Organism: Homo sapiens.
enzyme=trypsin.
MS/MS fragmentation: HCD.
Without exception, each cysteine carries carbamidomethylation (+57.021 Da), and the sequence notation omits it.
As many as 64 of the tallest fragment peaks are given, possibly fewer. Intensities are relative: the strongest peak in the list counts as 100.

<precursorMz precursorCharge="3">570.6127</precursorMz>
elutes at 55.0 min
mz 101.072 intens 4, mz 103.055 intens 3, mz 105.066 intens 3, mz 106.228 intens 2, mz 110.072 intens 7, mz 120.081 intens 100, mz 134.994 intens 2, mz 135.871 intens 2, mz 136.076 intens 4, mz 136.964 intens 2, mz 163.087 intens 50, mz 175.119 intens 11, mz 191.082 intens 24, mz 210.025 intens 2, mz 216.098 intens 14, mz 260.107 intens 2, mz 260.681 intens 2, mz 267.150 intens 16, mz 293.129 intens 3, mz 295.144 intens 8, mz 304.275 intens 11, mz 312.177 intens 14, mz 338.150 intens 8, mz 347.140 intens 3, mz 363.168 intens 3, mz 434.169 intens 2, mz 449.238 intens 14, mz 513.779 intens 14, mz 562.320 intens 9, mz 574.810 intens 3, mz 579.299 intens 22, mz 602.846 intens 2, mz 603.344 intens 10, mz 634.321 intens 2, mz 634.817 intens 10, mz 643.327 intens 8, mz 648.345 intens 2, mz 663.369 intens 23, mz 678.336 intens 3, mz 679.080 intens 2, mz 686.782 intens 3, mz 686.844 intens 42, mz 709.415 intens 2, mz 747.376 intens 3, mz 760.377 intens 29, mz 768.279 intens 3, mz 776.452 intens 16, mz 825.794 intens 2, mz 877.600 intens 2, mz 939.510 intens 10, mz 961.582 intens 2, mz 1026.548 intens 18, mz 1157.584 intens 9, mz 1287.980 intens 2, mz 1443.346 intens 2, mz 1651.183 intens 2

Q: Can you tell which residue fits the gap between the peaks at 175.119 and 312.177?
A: The spacing of 137.058 matches histidine (H), whose residue mass is 137.059.

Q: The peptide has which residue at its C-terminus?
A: That is arginine (R).

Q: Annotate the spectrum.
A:
175.119: y1+
312.177: y2+
449.238: y3+
562.320: y4+
663.369: y5+
776.452: y6+
939.510: y7+
1026.548: y8+
513.779: y8++
1157.584: y9+
579.299: y9++
643.327: y10++
686.844: y11++
760.377: y12++
191.082: b1+
338.150: b2+
634.321: y10-H2O++
634.817: y10-NH3++
678.336: y11-NH3++
163.087: a1+
216.098: SQ internal
260.107: QM internal
347.140: SQM internal
363.168: FSQ internal
434.169: SQMS internal
101.072: imm Q
110.072: imm H
120.081: imm F
136.076: imm Y

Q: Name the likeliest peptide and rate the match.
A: [Carbamyl]-FFSQMSYLTIHHR, probability 99%

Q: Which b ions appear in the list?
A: b1 and b2.

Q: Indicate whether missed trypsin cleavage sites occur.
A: None.